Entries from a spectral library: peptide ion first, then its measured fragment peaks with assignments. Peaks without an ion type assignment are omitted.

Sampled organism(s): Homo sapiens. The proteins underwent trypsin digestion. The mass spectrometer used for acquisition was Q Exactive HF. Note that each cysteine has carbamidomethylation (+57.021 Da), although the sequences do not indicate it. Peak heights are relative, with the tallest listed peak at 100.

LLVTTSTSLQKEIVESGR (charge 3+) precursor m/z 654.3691
[1245.673,10] (y11)
[1158.655,12] (y10)
[1045.552,25] (y9)
[917.498,28] (y8)
[867.952,36] (y16++)
[818.428,32] (y15++)
[789.408,30] (y7)
[767.897,13] (y14++)
[717.376,13] (y13++)
[547.282,9] (y5)
[448.213,9] (y4)
[227.175,80] (b2)
[203.102,10] (int TT)
[199.180,100] (a2)
[175.119,14] (y1)
Probability: 99%